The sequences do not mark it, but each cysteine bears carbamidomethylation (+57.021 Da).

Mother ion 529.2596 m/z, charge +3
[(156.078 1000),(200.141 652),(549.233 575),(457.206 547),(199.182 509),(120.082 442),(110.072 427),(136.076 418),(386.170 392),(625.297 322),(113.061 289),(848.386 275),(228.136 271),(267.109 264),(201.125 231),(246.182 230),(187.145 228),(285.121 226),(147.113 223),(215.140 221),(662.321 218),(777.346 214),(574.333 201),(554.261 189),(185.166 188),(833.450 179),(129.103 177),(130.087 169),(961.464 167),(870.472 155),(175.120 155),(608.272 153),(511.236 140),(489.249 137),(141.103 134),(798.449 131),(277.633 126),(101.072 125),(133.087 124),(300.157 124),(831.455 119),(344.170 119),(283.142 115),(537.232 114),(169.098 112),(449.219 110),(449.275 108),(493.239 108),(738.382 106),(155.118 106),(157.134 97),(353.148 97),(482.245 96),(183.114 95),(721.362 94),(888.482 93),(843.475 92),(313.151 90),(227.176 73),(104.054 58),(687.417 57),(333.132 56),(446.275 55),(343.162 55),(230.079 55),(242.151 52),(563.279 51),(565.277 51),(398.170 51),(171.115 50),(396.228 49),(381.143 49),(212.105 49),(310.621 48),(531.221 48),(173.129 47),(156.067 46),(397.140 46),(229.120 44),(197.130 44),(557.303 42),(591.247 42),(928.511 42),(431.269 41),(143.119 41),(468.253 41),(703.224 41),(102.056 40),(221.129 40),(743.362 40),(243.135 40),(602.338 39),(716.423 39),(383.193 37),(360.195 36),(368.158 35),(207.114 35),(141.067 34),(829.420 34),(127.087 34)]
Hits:
1. NIDNPALADIYTEH (99%)
Formula: C69H104N18O25
Theoretical neutral mass: 1584.7420 Da
Mass error: +9.4 ppm
Share of listed intensity explained: 53%
Taxon: Homo sapiens
Neutral mass: 1584.757 Da
Peak annotations:
imm(E): 102.06
imm(H): 110.07
imm(Y): 136.08
int PA-CO: 141.10
y1: 156.08
int PA: 169.10
a2: 200.14
int ID-CO: 201.13
int NP: 212.11
b2: 228.14
int ID: 229.12
int DN: 230.08
y2-H2O: 267.11
int NPA: 283.14
y2: 285.12
int LAD: 300.16
b3: 343.16
y3-H2O: 368.16
y3: 386.17
int NPAL: 396.23
int DNPA: 398.17
b4: 457.21
y4-H2O: 531.22
b5-NH3: 537.23
y4: 549.23
b5: 554.26
y10²⁺: 565.28
b6-NH3: 608.27
b6: 625.30
y5: 662.32
b7-NH3: 721.36
b7: 738.38
y6: 777.35
y7: 848.39
y8: 961.46

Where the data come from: Material from Homo sapiens was analysed. The sample: method: Q Exactive, LC-MS/MS. Fragmentation = HCD.